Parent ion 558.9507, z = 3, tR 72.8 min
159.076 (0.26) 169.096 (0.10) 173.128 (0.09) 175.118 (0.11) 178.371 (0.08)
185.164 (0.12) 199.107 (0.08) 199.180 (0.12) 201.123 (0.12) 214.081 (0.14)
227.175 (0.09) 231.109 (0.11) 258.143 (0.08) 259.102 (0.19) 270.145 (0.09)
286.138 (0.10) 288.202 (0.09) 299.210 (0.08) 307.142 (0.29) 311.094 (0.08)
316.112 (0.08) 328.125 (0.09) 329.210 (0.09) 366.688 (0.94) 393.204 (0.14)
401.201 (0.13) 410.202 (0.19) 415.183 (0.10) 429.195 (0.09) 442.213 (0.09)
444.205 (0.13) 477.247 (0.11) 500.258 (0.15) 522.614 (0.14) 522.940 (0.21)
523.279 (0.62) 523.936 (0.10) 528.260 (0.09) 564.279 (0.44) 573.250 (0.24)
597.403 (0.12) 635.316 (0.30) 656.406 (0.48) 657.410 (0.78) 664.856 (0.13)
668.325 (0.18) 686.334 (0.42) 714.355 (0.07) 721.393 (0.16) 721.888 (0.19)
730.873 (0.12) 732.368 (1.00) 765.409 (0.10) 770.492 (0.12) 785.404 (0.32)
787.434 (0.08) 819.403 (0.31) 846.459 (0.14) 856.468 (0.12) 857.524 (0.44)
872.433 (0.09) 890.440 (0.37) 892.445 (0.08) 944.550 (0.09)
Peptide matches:
- SAVE[Carbamidomethyl]EIVASPASAVC[Carbamidomethyl]K (prob. 0.65)
- SAVEE[Carbamidomethyl]IVASPASAVC[Carbamidomethyl]K (prob. 0.05)
The doubt is over which residue is modified.
Measured neutral mass: 1673.830 Da
Ions assigned for the leading candidate:
159.08: b(2)
169.10: int PA
258.14: b(3)
286.14: int VE[Carbamidomethyl]
307.14: y(2)
316.11: int E[Carbamidomethyl]E
366.69: y(7)^2+
401.20: y(8)-H2O^2+
410.20: y(8)^2+
415.18: int VE[Carbamidomethyl]E
429.20: int E[Carbamidomethyl]EI
444.21: b(4)
477.25: y(4)
528.26: int VE[Carbamidomethyl]EI
564.28: y(5)
573.25: b(5)
635.32: y(6)
668.33: b(6)-H2O
686.33: b(6)
714.36: y(7)-H2O
732.37: y(7)
785.40: b(7)
819.40: y(8)
872.43: y(9)-H2O
890.44: y(9)

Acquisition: The sample analysed here came from Arabidopsis thaliana. The digesting enzyme was trypsin.